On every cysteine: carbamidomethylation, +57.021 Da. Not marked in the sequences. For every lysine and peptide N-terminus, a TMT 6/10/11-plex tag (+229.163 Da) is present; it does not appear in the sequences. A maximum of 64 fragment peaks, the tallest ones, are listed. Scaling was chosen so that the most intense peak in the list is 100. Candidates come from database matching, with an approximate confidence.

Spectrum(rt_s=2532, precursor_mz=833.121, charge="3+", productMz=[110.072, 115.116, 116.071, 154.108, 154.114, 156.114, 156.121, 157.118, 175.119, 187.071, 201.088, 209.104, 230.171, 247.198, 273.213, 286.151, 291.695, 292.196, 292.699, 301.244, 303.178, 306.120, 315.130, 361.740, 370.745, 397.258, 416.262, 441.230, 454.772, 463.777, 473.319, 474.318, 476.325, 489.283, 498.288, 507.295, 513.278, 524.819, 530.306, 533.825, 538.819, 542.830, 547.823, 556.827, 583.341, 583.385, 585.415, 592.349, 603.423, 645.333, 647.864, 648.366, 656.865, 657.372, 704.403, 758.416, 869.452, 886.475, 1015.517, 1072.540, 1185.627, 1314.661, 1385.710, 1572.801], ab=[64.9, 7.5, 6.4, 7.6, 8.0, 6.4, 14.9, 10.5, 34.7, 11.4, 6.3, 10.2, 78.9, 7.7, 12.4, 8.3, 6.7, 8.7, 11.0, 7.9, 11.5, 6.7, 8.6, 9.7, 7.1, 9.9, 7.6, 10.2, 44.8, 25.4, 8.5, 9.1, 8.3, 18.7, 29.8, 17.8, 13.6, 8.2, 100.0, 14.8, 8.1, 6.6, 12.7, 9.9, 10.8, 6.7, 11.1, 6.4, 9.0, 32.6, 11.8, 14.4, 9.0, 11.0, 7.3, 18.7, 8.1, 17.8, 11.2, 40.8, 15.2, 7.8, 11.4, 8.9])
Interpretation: KH(+15.99)ADSVAELGEQIDNLQR (90%)
Modifications: oxidation on H2
Formula: C100[13C]8H179N29[15N]2O36
Calculated mass: 2496.3338 Da
Matched intensity: 74%
Bond coverage: 15 of 17
Residues whose order the peaks leave open: K1-H2, A3-D4
Ion assignments: 175.119 y1, 303.178 y2, 416.262 y3, 530.306 y4, 645.333 y5, 758.416 y6, 886.475 y7, 1015.517 y8, 1072.540 y9, 1185.627 y10, 1314.661 y11, 1385.710 y12, 370.745 b2^2+, 463.777 b4^2+, 507.295 b5^2+, 556.827 b6^2+, 592.349 b7^2+, 656.865 b8^2+, 286.151 y2-NH3, 513.278 y4-NH3, 869.452 y7-NH3, 361.740 b2-H2O^2+, 397.258 b3-H2O^2+, 454.772 b4-H2O^2+, 498.288 b5-H2O^2+, 547.823 b6-H2O^2+, 583.341 b7-H2O^2+, 647.864 b8-H2O^2+, 704.403 b9-H2O^2+, 187.071 internal-AD, 201.088 internal-AE, 315.130 internal-GEQ, 110.072 imm. H, 230.171 whole tag, 648.366 b8-H2O^2+ 13C, 657.372 b8^2+ 13C

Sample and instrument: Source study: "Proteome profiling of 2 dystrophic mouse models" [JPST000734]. The biological material was derived from Mus musculus. Sample conditions: strain: C57BL/6 background; material: tibialis anterior muscle; health: mixed: healthy and Duchenne muscular dystrophy models; time: 80 weeks of age; multiplexed genotypes: wild type, mdx, mdx52 (3 mice each); fraction: IEF fraction 69. The digesting enzyme was trypsin. Which instrument and fragmentation? Q Exactive and HCD.